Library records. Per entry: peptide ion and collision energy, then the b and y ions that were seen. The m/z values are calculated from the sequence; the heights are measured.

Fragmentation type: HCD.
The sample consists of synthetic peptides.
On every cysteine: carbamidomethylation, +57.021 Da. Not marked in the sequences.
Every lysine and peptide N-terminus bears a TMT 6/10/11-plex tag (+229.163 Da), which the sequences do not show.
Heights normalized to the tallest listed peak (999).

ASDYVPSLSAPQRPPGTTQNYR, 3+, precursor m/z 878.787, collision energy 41
(503.266 999) (b3)
(666.330 699) (b4)
(765.398 589) (b5)
(1033.506 460) (y9)
(175.119 390) (y1)
(301.207 320) (b1)
(935.482 150) (y17^2)
(936.453 130) (y8)
(1066.548 130) (y19^2)
(949.483 90) (b7)
(388.239 80) (b2)
(517.257 70) (y9^2)
(338.182 60) (y2)
(707.863 50) (y12^2)
(839.401 50) (y7)
(1149.599 50) (b9)
(452.225 40) (y3)
(580.284 40) (y4)
(681.331 40) (y5)
(468.730 30) (y8^2)
(801.428 30) (b13^2)
(862.451 30) (b6)
(985.016 30) (y18^2)
(1062.567 30) (b8)
(1220.636 30) (b10)
(1230.621 30) (b21^2)
(743.381 20) (y13^2)
(786.898 20) (y14^2)
(843.440 20) (y15^2)

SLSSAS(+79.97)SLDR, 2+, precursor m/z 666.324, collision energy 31
(175.119 999) (y1)
(430.286 490) (b2)
(317.202 250) (b1)
(604.350 170) (b4)
(490.262 100) (y4)
(517.318 100) (b3)
(290.146 80) (y2)
(675.387 60) (b5)
(403.230 30) (y3)

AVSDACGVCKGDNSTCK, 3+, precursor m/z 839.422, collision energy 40
(301.207 999) (b1)
(602.335 879) (b4)
(376.276 699) (y1)
(839.918 509) (b12^2)
(400.276 470) (b2)
(838.429 420) (y5)
(890.424 380) (b7)
(487.308 270) (b3)
(1010.477 270) (y7)
(536.306 260) (y2)
(673.372 260) (b5)
(989.492 260) (b8)
(957.965 250) (y13^2)
(637.354 240) (y3)
(833.402 190) (b6)
(724.386 170) (y4)
(842.432 140) (y11^2)
(1149.523 140) (b9)
(764.387 120) (y9^2)
(753.894 110) (b10^2)

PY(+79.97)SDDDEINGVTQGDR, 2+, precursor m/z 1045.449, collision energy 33
(175.119 999) (y1)
(1002.365 739) (b6)
(1088.533 739) (y10)
(887.339 579) (b5)
(1203.560 579) (y11)
(772.312 549) (b4)
(576.274 410) (y5)
(1131.408 400) (b7)
(1318.587 360) (y12)
(732.363 310) (y7)
(846.406 300) (y8)
(959.490 260) (y9)
(347.167 250) (y3)
(1514.625 250) (b11)
(475.226 230) (y4)
(1244.492 170) (b8)
(1358.535 170) (b9)
(570.253 160) (b2)
(1415.557 100) (b10)

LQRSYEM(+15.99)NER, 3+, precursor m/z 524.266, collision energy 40
(175.119 999) (y1)
(503.780 410) (b6^2)
(343.254 280) (b1)
(314.211 270) (b3^2)
(471.313 250) (b2)
(418.204 160) (y3)
(439.258 160) (b5^2)
(357.727 90) (b4^2)
(565.240 70) (y4)
(304.162 60) (y2)
(634.319 40) (b8^2)
(694.282 40) (y5)
(1006.552 40) (b6)
(577.297 30) (b7^2)
(698.840 20) (b9^2)

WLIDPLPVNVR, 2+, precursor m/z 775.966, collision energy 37
(794.488 999) (y7)
(757.445 490) (b4)
(416.250 240) (b1)
(529.334 180) (b2)
(175.119 80) (y1)
(642.418 80) (b3)
(967.581 80) (b6)
(1135.683 60) (y10)
(584.352 50) (y5)
(909.515 40) (y8)
(1022.599 30) (y9)
(274.187 20) (y2)
(854.497 20) (b5)

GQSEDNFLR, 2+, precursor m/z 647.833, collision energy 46
(175.119 999) (y1)
(746.352 899) (b5)
(549.314 619) (y4)
(860.395 519) (b6)
(415.250 350) (b2)
(287.192 280) (b1)
(502.282 260) (b3)
(631.325 260) (b4)
(288.203 130) (y2)
(664.341 100) (y5)
(435.271 90) (y3)
(880.416 50) (y7)
(1007.463 30) (b7)
(793.384 20) (y6)
(1008.474 20) (y8)

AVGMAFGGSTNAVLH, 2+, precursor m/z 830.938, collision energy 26
(156.077 999) (y1)
(269.161 662) (y2)
(1505.798 370) (b14)
(1392.714 359) (b13)
(1293.646 202) (b12)
(806.443 168) (b6)
(659.375 146) (b5)
(368.229 101) (y3)
(400.276 101) (b2)
(301.207 79) (b1)
(588.338 79) (b4)
(863.465 67) (b7)
(920.486 67) (b8)
(602.793 56) (y12^2)
(1108.566 56) (b10)
(1222.609 56) (b11)
(439.266 45) (y4)
(855.432 45) (y9)
(1007.518 45) (b9)
(1261.599 45) (y13)
(457.297 34) (b3)
(553.309 34) (y5)
(798.410 22) (y8)
(1002.500 22) (y10)
(1204.578 22) (y12)
(1360.668 22) (y14)
(1073.537 11) (y11)

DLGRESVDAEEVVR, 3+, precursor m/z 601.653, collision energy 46
(175.119 999) (y1)
(551.291 949) (b8^2)
(702.378 639) (y6)
(345.197 569) (b1)
(515.303 410) (b3)
(651.330 400) (b10^2)
(502.298 290) (y4)
(817.405 270) (y7)
(373.256 250) (y3)
(458.281 250) (b2)
(586.809 200) (b9^2)
(715.852 150) (b11^2)
(1003.505 130) (y9)
(274.187 120) (y2)
(336.206 120) (b4^2)
(631.341 110) (y5)
(729.881 110) (y13^2)
(916.473 80) (y8)
(444.243 70) (b6^2)
(1101.574 70) (b8)
(1132.548 70) (y10)
(400.727 60) (b5^2)
(493.777 50) (b7^2)
(1301.653 40) (b10)
(765.386 20) (b12^2)
(1172.611 20) (b9)
(671.404 10) (b4)
(673.339 10) (y12^2)
(814.920 10) (b13^2)
(1430.696 10) (b11)

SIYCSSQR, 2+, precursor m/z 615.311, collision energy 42
(175.119 999) (y1)
(430.286 599) (b2)
(593.350 539) (b3)
(317.202 509) (b1)
(753.380 220) (b4)
(800.336 220) (y6)
(840.412 180) (b5)
(913.420 150) (y7)
(927.444 130) (b6)
(390.210 100) (y3)
(637.272 100) (y5)
(303.178 80) (y2)
(477.242 60) (y4)

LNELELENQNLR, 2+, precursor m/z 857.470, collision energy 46
(586.340 999) (b3)
(828.466 779) (b5)
(175.119 689) (y1)
(343.254 500) (b1)
(457.297 470) (b2)
(699.424 450) (b4)
(644.347 210) (y5)
(288.203 150) (y2)
(941.551 130) (b6)
(530.305 90) (y4)
(886.474 90) (y7)
(402.246 80) (y3)
(1070.593 60) (b7)
(773.390 50) (y6)
(1128.601 50) (y9)
(1015.517 30) (y8)
(1184.636 20) (b8)
(1257.643 20) (y10)
(1371.686 20) (y11)
(387.199 10) (y6^2)
(1539.822 10) (b11)

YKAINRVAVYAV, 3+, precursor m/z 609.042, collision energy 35
(819.001 999) (b10^2)
(737.469 930) (b9^2)
(687.935 689) (b8^2)
(189.123 620) (y2)
(118.086 448) (y1)
(854.519 379) (b11^2)
(716.945 241) (y11^2)
(411.268 207) (b3^2)
(467.810 207) (b4^2)
(602.882 172) (b6^2)
(375.749 138) (b2^2)
(393.234 138) (b1)
(652.416 103) (b7^2)
(777.462 103) (y7)
(1075.626 103) (y10)
(352.187 69) (y3)
(524.831 69) (b5^2)
(891.505 69) (y8)